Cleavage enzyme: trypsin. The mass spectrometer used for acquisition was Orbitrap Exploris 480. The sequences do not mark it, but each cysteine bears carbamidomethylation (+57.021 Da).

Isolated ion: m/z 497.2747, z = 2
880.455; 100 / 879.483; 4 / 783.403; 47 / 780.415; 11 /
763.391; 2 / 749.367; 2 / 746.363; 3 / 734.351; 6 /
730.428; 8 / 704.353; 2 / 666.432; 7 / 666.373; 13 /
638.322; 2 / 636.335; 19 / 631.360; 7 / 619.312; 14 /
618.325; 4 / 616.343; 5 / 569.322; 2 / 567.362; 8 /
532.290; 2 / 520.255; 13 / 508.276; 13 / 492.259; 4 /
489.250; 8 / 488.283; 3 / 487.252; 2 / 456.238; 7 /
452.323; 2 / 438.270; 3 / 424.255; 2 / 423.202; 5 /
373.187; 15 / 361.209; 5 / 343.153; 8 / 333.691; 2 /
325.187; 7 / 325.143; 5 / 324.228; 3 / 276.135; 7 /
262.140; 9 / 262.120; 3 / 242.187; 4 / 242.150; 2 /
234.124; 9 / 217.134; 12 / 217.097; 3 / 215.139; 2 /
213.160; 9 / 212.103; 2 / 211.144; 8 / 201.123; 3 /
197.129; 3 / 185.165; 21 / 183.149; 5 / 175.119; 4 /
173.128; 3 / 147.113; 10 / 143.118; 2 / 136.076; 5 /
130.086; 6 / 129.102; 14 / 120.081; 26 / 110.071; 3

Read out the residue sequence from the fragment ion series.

Precursor m/z 497.2747 at 2+ works out to 992.535 Da neutral mass.

y fragments, read from the C-terminus, starting with one water and one proton (19.018):
y1 147.113: +128.095 = K
y2 262.140: +115.027 = D
y3 361.209: +99.069 = V
y4 508.276: +147.067 = F
y5 636.335: +128.059 = Q
y6 783.403: +147.068 = F
y7 880.455: +97.052 = P
From the last y ion up to MH+: 113.09 = L/I

The peptide IPFQFVDK is the match, with a theoretical mass of 992.533 Da. Caveat: nothing in these steps tells L from I.

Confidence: 99%
Identified fragments:
imm(F): 120.081
y1-H2O: 129.102
y1-NH3: 130.086
y1: 147.113
a2: 183.149
b2: 211.144
y2: 262.140
internal-FQ: 276.135
y3: 361.209
internal-PFQ: 373.187
internal-FQF: 423.202
y4: 508.276
internal-PFQF: 520.255
y5-H2O: 618.325
y5-NH3: 619.312
y5: 636.335
internal-PFQFVD: 734.351
y6: 783.403
y7: 880.455